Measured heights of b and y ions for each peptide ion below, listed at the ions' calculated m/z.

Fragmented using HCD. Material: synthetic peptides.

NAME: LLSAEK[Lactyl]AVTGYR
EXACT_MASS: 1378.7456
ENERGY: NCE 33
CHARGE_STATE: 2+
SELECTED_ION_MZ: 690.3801
        Mass    INTENSITY   annotation
     175.119           23         y(1)
     227.175           46         b(2)
     314.207           19         b(3)
     338.182            4         y(2)
     385.245           12         b(4)
     395.204           46         y(3)
     496.251          100         y(4)
     595.320           73         y(5)
     666.357           71         y(6)
     866.473           36         y(7)
    1066.553           17         y(9)
    1153.585           52        y(10)

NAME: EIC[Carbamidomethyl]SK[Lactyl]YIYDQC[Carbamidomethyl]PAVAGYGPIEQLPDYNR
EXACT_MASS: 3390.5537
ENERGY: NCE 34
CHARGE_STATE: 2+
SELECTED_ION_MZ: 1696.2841
        Mass    INTENSITY   annotation
     175.119           17         y(1)
     289.162           11         y(2)
     452.225           85         y(3)
     664.305          100         y(5)
     777.389           25         y(6)
     905.448           18         y(7)
    1034.490           13         y(8)
    1244.627           15        y(10)
    1301.648           34        y(11)
    1464.712            9        y(12)
    1521.733           30        y(13)
    1592.770           20        y(14)
    1691.839            7        y(15)
    1859.929           17        y(17)

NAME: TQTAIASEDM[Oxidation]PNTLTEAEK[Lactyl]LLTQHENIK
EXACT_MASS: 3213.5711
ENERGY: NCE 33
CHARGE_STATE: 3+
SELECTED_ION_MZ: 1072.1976
        Mass    INTENSITY   annotation
     147.113           20         y(1)
     230.114          100         b(2)
     331.161           45         b(3)
     374.240           15         y(3)
     402.198           41         b(4)
     640.341           42         y(5)
     768.400           15         y(6)
     869.448           64         y(7)
     982.532           53         y(8)
    1076.068           67      y(18)²⁺
    1095.616           26         y(9)
    1149.586           13      y(19)²⁺
    1271.621           14      y(21)²⁺
    1295.732           24        y(10)
    1315.137           22      y(22)²⁺
    1350.655           24      y(23)²⁺
    1424.774           25        y(11)
    1495.812           25        y(12)
    1624.854           24        y(13)
    1725.902           30        y(14)

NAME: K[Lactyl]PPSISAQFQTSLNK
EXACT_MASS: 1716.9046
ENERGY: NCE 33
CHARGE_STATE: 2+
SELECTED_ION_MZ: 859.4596
        Mass    INTENSITY   annotation
     147.113           66         y(1)
     261.156           59         y(2)
     298.176          100         b(2)
     395.229           77         b(3)
     461.272           43         y(4)
     482.261           32         b(4)
     562.320           24         y(5)
     759.402           62      y(14)²⁺
     837.446           35         y(7)
    1123.574           26        y(10)
    1420.743           44        y(13)

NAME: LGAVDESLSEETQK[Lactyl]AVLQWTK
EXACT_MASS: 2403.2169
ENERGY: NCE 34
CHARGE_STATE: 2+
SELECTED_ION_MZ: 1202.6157
        Mass    INTENSITY   annotation
     147.113           76         y(1)
     171.113           45         b(2)
     242.150          100         b(3)
     248.160           38         y(2)
     434.240           73         y(3)
     562.298           63         y(4)
     675.382           74         y(5)
     774.451           48         y(6)
     845.488           38         y(7)
    1274.710           64        y(10)
    1619.828           54        y(13)

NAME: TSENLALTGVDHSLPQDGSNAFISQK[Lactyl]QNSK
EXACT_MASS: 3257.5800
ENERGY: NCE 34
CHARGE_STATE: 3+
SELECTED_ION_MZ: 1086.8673
        Mass    INTENSITY   annotation
     147.113           15         y(1)
     189.087           17         b(2)
     234.145            9         y(2)
     348.188           32         y(3)
     432.173           19         b(4)
     476.246           17         y(4)
     545.257           34         b(5)
     616.294            9         b(6)
     676.362           28         y(5)
     804.421           20         y(6)
     891.453          100         y(7)
     910.942           16      y(16)²⁺
    1004.537           44         y(8)
    1151.605           43         y(9)
    1222.643           13        y(10)
    1238.601           16        b(12)
    1265.612           12      y(23)²⁺
    1336.686           23        y(11)
    1480.739           14        y(13)
    1820.877           21        y(16)

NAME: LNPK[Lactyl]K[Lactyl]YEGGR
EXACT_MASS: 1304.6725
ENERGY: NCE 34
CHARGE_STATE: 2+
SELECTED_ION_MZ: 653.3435
        Mass    INTENSITY   annotation
     175.119            5         y(1)
     228.134           12         b(2)
     232.140            1         y(2)
     289.162           13         y(3)
     418.204            7         y(4)
     491.254            6       y(7)²⁺
     525.303            1         b(4)
     539.780          100       y(8)²⁺
     581.268           23         y(5)
     596.801            2       y(9)²⁺
     725.419            1         b(5)
     781.384           37         y(6)
     981.500           18         y(7)
    1078.553           83         y(8)
    1192.596            1         y(9)

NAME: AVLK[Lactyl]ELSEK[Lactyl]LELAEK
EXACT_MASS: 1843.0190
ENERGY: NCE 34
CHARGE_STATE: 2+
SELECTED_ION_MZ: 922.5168
        Mass    INTENSITY   annotation
     147.113           38         y(1)
     171.113           50         b(2)
     276.155           12         y(2)
     284.197           16         b(3)
     347.193           35         y(3)
     460.277           41         y(4)
     484.313           20         b(4)
     589.319           37         y(5)
     613.356           19         b(5)
     702.403           26         y(6)
     726.440            9         b(6)
     902.519           53         y(7)
    1031.562           62         y(8)
    1118.594           83         y(9)
    1231.678           63        y(10)
    1360.721          100        y(11)
    1560.837           20        y(12)
    1673.921            9        y(13)

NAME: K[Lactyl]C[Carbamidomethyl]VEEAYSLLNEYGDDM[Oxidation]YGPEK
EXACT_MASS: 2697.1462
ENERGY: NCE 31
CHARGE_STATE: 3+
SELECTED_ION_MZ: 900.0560
        Mass    INTENSITY   annotation
     147.113           27         y(1)
     276.155            3         y(2)
     297.150            1       y(5)²⁺
     361.154           16         b(2)
     373.208           51         y(3)
     430.230           75         y(4)
     460.222            6         b(3)
     476.708            1       b(7)²⁺
     576.766            2       b(9)²⁺
     589.265            2         b(4)
     593.293           23         y(5)
     595.737            4      y(10)²⁺
     717.280           12      y(12)²⁺
     718.308           16         b(5)
     754.851            8      b(12)²⁺
     855.355           21         y(7)
     955.412            2      y(16)²⁺
     970.382            9         y(8)
    1027.404          100         y(9)
    1134.969            3      b(18)²⁺
    1190.467           28        y(10)
    1212.006           19      b(20)²⁺
    1319.510           13        y(11)
    1433.553           22        y(12)
    1546.637           10        y(13)

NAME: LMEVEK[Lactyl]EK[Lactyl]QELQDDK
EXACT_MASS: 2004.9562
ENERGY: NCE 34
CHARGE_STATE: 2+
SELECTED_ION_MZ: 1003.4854
        Mass    INTENSITY   annotation
     147.113          100         y(1)
     245.132           38         b(2)
     262.140           11         y(2)
     374.174           33         b(3)
     377.167           13         y(3)
     473.243           23         b(4)
     505.225           16         y(4)
     538.267           20       y(8)²⁺
     618.309           19         y(5)
     747.352           29         y(6)
     802.401           18         b(6)
     875.411           36         y(7)
     881.423           16      y(13)²⁺
     931.444           20         b(7)
    1075.527           21         y(8)
    1204.569           16         y(9)